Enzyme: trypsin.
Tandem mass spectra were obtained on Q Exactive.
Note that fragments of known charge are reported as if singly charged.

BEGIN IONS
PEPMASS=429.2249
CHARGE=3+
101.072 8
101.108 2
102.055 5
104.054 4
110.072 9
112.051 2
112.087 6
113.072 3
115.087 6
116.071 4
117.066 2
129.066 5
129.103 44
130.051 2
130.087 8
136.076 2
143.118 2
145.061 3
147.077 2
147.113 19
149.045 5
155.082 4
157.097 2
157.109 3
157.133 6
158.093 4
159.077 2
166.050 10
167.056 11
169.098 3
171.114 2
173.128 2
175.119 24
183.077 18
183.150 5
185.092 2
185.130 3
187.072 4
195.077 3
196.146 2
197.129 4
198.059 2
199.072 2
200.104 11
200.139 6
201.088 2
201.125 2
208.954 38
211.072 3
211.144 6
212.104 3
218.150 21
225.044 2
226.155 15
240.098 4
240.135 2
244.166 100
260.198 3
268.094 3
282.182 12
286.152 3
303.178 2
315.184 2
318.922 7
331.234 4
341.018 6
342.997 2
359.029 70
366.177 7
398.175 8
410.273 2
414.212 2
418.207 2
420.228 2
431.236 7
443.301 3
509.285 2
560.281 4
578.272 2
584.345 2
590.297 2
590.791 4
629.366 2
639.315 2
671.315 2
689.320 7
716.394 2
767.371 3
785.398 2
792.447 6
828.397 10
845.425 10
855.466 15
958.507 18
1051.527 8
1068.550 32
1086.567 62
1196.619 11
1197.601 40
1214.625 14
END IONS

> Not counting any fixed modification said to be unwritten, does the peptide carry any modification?
None.

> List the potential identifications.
{"AQQLREEQQR": "99%"}

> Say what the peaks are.
1086.567 y8, 1197.601 y9-NH3, 1068.550 y8-H2O, 175.119 y1, 958.507 y7, 183.077 b2-NH3, 1214.625 y9, 1196.619 y9-H2O, 200.104 b2, 845.425 y6, 828.397 y6-NH3, 101.072 Imm-Q, 689.320 y5, 431.236 y3, 112.087 Imm-R-NH3, 102.055 Imm-E, 560.281 y4, 158.093 y1-NH3, 286.152 y2-NH3, 157.109 y1-H2O, 671.315 y5-H2O, 303.178 y2, 414.212 y3-NH3

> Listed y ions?
y1, y2, y3, y4, y5, y6, y7, y8 and y9.

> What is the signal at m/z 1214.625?
What appears at m/z 1214.625 is y9, namely the last 9 residues (QQLREEQQR), charge 1+.

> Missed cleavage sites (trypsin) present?
Total missed: 1 (after R5).